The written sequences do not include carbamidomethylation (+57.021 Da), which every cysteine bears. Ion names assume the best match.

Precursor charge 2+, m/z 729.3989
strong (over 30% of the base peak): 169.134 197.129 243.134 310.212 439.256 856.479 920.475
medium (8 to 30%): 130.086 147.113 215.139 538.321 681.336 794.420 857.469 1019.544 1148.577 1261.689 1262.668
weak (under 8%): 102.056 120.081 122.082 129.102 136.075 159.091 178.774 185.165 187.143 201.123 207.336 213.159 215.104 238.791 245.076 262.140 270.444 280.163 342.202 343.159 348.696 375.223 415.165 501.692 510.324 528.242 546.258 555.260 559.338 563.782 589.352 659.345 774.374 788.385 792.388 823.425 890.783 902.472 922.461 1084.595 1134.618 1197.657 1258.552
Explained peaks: y1 +K (147.113), y2 +D (262.140), y3 +L (375.223), y5 +TI (589.352), y7 +SM[+15.9949] (823.425), y8 +P (920.475), y9 +V (1019.544), y10 +E (1148.577), y11 +I (1261.689), b2 +PV (197.129), b3 +I (310.212), b4 +E (439.256), b5 +V (538.321), y1-H2O (129.102), y1-NH3 (130.086), y8-CH4SO (856.479), y8-H2O (902.472), y10-CH4SO (1084.595), a2 (169.134), internal-VI-CO (185.165), internal-TI-CO (187.143), internal-VI (213.159), internal-TI (215.139), internal-IE (243.134), internal-VIE (342.202), internal-PSM[+15.9949]TI (546.258), internal-PSM[+15.9949]TIL (659.345), imm. E (102.056)
Match: PVIEVPSM[+15.9949]TILDK
Confidence in the match: confident, 99%
Modified residues: oxidation on M8
Precursor mass error: -1.0 ppm
Cleavages seen: 9 of 12
Observed mass: 1456.783 Da
Residues whose order the peaks leave open: P1-V2, S7-M8, T9-I10

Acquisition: The specimen is from Homo sapiens. Recorded for this sample: method: Q Exactive, LC-MS/MS. enzyme=trypsin. Peptides were fragmented with HCD.